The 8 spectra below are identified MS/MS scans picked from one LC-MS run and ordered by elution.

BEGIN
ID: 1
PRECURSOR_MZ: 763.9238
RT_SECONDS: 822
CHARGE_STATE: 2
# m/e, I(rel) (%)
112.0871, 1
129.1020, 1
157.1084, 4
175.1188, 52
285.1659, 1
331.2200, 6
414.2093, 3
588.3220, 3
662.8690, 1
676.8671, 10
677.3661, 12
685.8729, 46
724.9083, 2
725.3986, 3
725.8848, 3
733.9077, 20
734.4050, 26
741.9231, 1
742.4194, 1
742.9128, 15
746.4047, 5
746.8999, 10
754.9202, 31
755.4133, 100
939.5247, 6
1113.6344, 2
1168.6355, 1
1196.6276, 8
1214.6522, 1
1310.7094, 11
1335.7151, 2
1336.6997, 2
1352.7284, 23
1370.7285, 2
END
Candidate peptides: {"RQEVIALEQERR": "high"}
Modifications: none; Explained intensity: 75%; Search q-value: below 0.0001
Interpreted peaks:
mz,ion
755.41,precursor-NH3++
175.12,y1
685.87,y11++
754.92,precursor-H2O++
1352.73,b11
677.37,b11++ isotope
676.87,b11++
1196.63,b10
331.22,y2
939.52,b8
157.11,y1-H2O
588.32,y4
414.21,b3
1113.63,y9
1370.73,y11
112.09,immonium R-NH3
285.17,b2
1168.64,a10

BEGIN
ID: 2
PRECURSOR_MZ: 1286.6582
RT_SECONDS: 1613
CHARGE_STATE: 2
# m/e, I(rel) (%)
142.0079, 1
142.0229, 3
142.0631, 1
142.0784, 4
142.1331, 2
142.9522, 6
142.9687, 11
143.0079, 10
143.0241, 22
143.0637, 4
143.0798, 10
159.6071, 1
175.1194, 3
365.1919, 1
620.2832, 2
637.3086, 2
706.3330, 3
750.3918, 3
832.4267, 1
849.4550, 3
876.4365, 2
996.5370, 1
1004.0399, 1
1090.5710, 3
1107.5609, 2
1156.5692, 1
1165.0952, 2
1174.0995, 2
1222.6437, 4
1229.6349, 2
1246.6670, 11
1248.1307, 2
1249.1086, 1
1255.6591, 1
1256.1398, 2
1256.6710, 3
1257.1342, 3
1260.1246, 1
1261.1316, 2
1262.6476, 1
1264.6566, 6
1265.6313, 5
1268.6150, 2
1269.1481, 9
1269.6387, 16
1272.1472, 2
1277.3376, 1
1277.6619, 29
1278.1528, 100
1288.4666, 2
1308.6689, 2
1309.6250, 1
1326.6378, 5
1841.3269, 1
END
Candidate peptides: {"QVHSNAIVFGGTDRTLGIGAGQMSR": "high"}
Modifications: none; Explained intensity: 55%; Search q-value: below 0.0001
Interpreted peaks:
mz,ion
1278.15,precursor-NH3++
1277.66,precursor-H2O++
1246.67,y12
1326.64,b13
1222.64,y24++
750.39,b7
175.12,y1
849.46,b8
1090.57,y11
706.33,y7
1229.63,y12-NH3
620.28,b6-NH3
637.31,b6
876.44,y9
365.19,b3
1309.63,b13-NH3
996.54,b9
832.43,b8-NH3
1004.04,y20++

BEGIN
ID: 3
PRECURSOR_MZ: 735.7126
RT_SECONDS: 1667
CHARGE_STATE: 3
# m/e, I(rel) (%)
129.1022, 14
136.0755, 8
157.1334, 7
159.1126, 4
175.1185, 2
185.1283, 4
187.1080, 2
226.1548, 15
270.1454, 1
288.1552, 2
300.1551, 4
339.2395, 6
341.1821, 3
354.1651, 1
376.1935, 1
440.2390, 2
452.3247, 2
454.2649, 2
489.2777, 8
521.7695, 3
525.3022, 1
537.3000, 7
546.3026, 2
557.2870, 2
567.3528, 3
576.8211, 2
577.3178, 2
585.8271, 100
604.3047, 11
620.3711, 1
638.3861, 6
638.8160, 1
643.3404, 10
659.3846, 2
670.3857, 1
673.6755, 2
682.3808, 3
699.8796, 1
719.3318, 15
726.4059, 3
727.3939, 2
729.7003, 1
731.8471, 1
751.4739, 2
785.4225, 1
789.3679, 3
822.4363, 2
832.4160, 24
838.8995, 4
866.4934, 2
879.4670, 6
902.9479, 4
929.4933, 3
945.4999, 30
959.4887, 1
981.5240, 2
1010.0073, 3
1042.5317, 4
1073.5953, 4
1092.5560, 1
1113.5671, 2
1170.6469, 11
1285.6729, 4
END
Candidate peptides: {"SVTLKVDGEYAYGYLKNER": "high"}
Modifications: none; Explained intensity: 19%; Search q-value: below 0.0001
Interpreted peaks:
mz,ion
136.08,immonium Y
879.47,y7
902.95,y15++
159.11,a2
1042.53,y8
838.90,y14++
929.49,b9
789.37,y13++
726.41,b7-NH3
1010.01,y17++
521.77,y8++
673.68,y17+++
659.38,y5
288.16,b3
175.12,y1
546.30,y4
187.11,b2
440.24,y7++
822.44,y6
1113.57,y9
557.29,y9++
959.49,y16++
731.85,y12++
270.15,b3-H2O
1092.56,b10
729.70,precursor-H2O+++
638.82,y10++
Probable second peptide in the scan: AIDPKLIDDLNSR, 2+, precursor 735.40. Ions: b2 185.13, b3 300.16, y3 376.19, y4 489.28, b5 525.30, y5 604.30, b6 638.39, y6 719.33, b7 751.47, y7 832.42, b8 866.49, y8 945.50, b9 981.52, y9 1073.60, y10 1170.65, y11 1285.67

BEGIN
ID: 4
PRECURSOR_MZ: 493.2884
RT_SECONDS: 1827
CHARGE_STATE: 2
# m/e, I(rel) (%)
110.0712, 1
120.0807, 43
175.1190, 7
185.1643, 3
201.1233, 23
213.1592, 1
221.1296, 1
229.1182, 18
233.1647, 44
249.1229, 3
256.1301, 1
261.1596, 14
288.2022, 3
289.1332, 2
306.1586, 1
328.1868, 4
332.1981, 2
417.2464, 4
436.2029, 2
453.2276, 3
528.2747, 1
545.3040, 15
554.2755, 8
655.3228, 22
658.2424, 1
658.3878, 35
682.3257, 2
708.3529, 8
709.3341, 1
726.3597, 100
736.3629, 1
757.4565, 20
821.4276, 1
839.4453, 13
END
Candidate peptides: {"DLVLQELR": "high"}
Modifications: none; Explained intensity: 32%; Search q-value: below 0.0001
Interpreted peaks:
mz,ion
658.39,y5
201.12,a2
757.46,y6
229.12,b2
545.30,y4
175.12,y1
328.19,b3
417.25,y3
288.20,y2
528.27,y4-NH3
Probable second peptide in the scan: FLATTFMR, 2+, precursor 493.76. Ions: b2 261.16, y2 306.16, b3 332.20, y3 453.23, y4 554.28, y5 655.32, y6 726.36, y7 839.45

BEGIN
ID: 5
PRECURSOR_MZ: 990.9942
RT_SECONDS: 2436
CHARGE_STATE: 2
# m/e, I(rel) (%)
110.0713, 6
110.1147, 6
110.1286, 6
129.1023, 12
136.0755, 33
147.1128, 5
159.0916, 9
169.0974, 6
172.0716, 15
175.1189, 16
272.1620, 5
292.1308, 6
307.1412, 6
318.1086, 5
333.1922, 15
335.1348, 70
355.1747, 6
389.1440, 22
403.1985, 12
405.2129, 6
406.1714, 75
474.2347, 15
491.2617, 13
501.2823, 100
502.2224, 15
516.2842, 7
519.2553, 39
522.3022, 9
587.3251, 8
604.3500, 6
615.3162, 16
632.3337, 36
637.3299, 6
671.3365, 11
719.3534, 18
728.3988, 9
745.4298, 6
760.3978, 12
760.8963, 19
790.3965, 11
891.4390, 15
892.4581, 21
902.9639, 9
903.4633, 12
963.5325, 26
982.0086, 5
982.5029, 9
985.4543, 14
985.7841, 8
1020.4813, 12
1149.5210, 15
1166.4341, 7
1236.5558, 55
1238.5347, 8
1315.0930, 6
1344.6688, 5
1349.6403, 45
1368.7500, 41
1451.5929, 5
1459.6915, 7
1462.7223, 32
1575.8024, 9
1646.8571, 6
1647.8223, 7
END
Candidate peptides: {"NGYAIIISEETASMPAWK": "high"}
Modifications: none; Explained intensity: 63%; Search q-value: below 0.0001
Interpreted peaks:
mz,ion
501.28,y4
406.17,b4
335.13,b3
1236.56,y11
519.26,b5
632.33,b6
136.08,immonium Y
1462.72,y13
389.14,b4-NH3
719.35,y6
615.32,b6-NH3
333.19,y2
891.44,y8
1149.52,y10
172.07,b2
491.26,a5
1020.48,y9
129.10,y1-H2O
790.40,y7
728.40,b7-NH3
159.09,immonium W
1575.80,y14
355.17,internal PAW
307.14,a3
292.13,internal GYA
745.43,b7
169.10,internal PA
1646.86,y15
405.21,internal GYAI
318.11,b3-NH3
147.11,y1

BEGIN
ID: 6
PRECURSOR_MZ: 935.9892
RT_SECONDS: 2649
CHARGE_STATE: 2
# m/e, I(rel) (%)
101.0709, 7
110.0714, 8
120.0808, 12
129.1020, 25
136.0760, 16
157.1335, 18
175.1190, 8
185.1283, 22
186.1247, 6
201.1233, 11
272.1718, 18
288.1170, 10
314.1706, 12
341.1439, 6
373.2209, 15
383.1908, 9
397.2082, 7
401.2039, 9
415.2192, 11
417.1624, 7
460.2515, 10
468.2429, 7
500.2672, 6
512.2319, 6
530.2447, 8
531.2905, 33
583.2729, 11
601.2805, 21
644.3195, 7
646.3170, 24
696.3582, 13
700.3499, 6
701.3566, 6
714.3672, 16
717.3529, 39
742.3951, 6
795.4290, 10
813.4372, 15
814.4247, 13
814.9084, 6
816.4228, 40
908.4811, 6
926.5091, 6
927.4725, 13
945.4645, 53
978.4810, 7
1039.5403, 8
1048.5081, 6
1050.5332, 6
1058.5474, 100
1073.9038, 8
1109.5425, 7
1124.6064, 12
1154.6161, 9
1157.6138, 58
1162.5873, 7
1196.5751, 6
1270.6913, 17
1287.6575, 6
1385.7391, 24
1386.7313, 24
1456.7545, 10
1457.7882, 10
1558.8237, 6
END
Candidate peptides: {"ALETADLVLEVADASTPR": "high"}
Modifications: none; Explained intensity: 73%; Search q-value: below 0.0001
Interpreted peaks:
mz,ion
1058.55,y10
1157.61,y11
945.46,y9
816.42,y8
717.35,y7
531.29,y5
646.32,y6
1386.73,y13 isotope
1385.74,y13
185.13,b2
601.28,b6
157.13,a2
272.17,y2
1270.69,y12
714.37,b7
373.22,y3
813.44,b8
927.47,precursor-NH3++
696.36,b7-H2O
314.17,b3
583.27,b6-H2O
415.22,b4
795.43,b8-H2O
460.25,y4
1456.75,y14
288.12,internal TAD
1154.62,b11
401.20,internal TADL
175.12,y1
397.21,b4-H2O
417.16,internal ETAD
468.24,b5-H2O
926.51,b9

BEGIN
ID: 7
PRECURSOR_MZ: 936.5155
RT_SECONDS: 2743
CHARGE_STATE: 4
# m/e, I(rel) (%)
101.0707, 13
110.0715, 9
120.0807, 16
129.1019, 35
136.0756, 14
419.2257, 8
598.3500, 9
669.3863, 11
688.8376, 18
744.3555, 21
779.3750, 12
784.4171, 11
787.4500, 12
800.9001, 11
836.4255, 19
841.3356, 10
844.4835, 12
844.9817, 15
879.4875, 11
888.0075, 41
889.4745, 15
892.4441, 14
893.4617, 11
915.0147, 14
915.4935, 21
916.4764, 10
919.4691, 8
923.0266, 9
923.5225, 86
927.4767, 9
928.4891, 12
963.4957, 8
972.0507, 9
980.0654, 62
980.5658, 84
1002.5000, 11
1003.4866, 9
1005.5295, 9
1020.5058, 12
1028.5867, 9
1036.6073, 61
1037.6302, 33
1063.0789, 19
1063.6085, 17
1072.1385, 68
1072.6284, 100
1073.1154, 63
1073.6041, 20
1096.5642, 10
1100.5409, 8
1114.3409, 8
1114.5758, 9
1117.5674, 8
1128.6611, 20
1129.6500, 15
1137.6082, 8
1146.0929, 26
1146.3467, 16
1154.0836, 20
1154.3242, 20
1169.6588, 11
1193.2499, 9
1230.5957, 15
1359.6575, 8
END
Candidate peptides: {"LKDQLADMSLDEQIALLASNGMLVKRPIFITNGK": "fairly high"}
Modifications: none; Explained intensity: 52%; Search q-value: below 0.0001
Interpreted peaks:
mz,ion
923.52,y17++
980.57,y18++ isotope
1072.14,y20++
980.07,y18++
1036.61,y19++
888.01,y16++
129.10,y1-H2O
744.36,b13++
1128.66,y21++
836.43,b15++
1063.61,y20-NH3++
120.08,immonium F
844.98,y15++ isotope
1230.60,b11
915.01,y17-NH3++
101.07,immonium Q
844.48,y15++
784.42,b7
879.49,y16-NH3++
800.90,b14++
1002.50,b9
669.39,b6
1028.59,y9-NH3
598.35,b5
419.23,y4
1359.66,b12

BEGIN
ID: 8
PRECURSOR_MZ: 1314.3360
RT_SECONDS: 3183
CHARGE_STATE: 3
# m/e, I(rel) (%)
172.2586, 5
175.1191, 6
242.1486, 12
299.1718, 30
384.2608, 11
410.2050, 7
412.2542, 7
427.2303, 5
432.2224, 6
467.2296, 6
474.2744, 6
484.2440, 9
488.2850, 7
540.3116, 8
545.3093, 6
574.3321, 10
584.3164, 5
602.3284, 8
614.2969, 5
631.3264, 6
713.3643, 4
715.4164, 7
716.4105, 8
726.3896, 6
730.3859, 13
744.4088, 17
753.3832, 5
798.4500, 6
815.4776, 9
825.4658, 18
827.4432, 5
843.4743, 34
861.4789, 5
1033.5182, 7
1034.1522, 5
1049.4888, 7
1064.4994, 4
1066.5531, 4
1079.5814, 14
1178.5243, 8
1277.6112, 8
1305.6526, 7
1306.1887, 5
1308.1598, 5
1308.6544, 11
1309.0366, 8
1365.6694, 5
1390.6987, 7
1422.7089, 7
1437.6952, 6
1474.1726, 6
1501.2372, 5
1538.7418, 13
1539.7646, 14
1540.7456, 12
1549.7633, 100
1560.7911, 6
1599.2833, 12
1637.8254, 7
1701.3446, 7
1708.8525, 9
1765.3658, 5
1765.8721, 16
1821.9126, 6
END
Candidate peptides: {"IQGIGAGFVPGTLDTSVYDEVIAVTNEDAFSTGKELAR": "fairly high"}
Modifications: none; Explained intensity: 67%; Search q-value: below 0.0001
Interpreted peaks:
mz,ion
1549.76,y29++
843.47,b9
299.17,b3
825.47,b9-H2O
744.41,b8
1765.87,y34++ isotope
1079.58,y10
1538.74,y14
242.15,b2
1540.75,y29-H2O++
1599.28,y30++
384.26,a4
1308.65,precursor-NH3+++
1708.85,y16
815.48,a9
484.24,internal PGTLD
540.31,b6
716.41,a8
488.29,y4
1305.65,y12-H2O
1701.34,y32++
1637.83,y15
412.25,b4
1437.70,y13
175.12,y1
1821.91,y17
726.39,b8-H2O
1765.37,y34++
1308.16,y24++
1501.24,y28++
861.48,y8
1365.67,y25++

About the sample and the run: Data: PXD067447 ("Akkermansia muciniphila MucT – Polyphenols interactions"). The sample comes from Akkermansia muciniphila ATCC BAA-835. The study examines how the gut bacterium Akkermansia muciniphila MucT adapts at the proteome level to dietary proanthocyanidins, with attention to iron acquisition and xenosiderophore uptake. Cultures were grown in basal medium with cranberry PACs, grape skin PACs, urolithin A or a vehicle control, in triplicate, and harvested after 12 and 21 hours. Experimental condition: strain: MucT (ATCC BAA-835); material: cells; medium: basal medium; treatment: vehicle control; time: 12 h. The enzyme used for digestion was trypsin. The instrument was Orbitrap Exploris 480, and the fragmentation method was HCD.